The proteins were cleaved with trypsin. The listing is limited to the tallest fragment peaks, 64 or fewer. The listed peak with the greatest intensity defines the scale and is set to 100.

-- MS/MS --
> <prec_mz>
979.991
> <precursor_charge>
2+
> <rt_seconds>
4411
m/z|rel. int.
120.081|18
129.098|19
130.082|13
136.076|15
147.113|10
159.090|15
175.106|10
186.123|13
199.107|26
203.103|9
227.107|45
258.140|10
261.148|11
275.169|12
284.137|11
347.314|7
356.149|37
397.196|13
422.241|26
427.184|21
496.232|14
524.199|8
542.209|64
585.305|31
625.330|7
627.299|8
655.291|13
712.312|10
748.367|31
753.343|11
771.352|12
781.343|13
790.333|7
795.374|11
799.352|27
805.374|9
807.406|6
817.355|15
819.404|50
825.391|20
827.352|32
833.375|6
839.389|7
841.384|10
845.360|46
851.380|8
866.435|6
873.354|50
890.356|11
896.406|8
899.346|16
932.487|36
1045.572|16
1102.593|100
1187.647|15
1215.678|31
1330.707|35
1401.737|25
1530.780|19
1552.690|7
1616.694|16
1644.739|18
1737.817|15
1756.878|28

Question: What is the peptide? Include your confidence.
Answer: TTPEEADIGLIAYYFQK - 0.99

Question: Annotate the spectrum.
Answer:
y1 147.11
y2 275.17
y3 422.24
y4 585.31
y5 748.37
y6 819.40
y7 932.49
y8 1045.57
y9 1102.59
y10 1215.68
y11 1330.71
y12 1401.74
y13 1530.78
y15 1756.88
b2 203.10
b9-H2O 896.41
a2 175.11
internal-TP 199.11
internal-PEEA 427.18
internal-PEEAD 542.21
internal-PEEADI 655.29
immonium F 120.08
immonium Y 136.08

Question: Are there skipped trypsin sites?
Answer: No.

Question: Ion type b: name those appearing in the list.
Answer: b2.